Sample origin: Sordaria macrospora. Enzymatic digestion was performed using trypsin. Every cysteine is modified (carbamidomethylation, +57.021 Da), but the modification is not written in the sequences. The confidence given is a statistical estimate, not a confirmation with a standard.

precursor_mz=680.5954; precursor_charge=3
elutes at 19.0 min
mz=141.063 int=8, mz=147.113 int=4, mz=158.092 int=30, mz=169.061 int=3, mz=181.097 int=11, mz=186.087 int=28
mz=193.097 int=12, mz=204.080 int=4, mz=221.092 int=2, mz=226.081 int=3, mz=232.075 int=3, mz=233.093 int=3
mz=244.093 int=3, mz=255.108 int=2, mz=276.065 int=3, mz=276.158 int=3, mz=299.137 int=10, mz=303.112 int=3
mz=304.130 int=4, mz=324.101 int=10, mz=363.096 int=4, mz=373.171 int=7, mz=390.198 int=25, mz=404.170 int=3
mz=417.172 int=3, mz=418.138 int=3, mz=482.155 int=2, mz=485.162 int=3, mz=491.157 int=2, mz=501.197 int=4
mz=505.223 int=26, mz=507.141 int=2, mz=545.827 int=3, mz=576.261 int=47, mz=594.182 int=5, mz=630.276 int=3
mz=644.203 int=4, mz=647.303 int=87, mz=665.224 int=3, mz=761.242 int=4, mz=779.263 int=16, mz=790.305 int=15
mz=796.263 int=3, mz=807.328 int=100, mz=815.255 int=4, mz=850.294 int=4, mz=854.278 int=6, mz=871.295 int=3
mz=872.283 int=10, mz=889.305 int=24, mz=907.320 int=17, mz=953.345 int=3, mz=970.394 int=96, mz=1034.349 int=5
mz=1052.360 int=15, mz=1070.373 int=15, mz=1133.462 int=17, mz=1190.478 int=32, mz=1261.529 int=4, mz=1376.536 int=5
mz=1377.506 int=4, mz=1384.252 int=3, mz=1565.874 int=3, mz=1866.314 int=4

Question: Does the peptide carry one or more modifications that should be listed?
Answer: None to report.

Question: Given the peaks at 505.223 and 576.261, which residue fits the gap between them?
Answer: The peaks are 71.038 apart, matching alanine (A) with residue mass 71.037.

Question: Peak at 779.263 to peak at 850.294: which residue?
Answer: Gap 71.031: alanine (A), residue mass 71.037.

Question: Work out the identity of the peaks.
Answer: 807.328 = y7+, 970.394 = y8+, 647.303 = y6+, 576.261 = y5+, 1190.478 = y10+, 158.092 = a2+, 186.087 = b2+, 505.223 = y4+, 390.198 = y3+, 889.305 = b10-H2O+, 907.320 = b10+, 1133.462 = y9+, 779.263 = b8+, 1070.373 = b11+, 1052.360 = b11-H2O+, 790.305 = y7-NH3+, 193.097 = GY-CO internal, 324.101 = YC internal, 373.171 = y3-NH3+, 1376.536 = y12+, 363.096 = SCD internal, 850.294 = b9+, 204.080 = CA-CO internal, 147.113 = y1+, 1261.529 = y11+, 761.242 = b8-H2O+, 276.158 = y2+, 303.112 = CAA internal, 418.138 = CAAD internal, 630.276 = y6-NH3+, 169.061 = b2-NH3+, 232.075 = CA internal, 404.170 = y7++, 244.093 = NE internal, 276.065 = CD internal, 417.172 = b5+, 226.081 = NE-H2O internal, 255.108 = b3-H2O+, 221.092 = GY internal

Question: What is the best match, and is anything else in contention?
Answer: {"NASGSSCDAGYYCAADNEK": "99%"}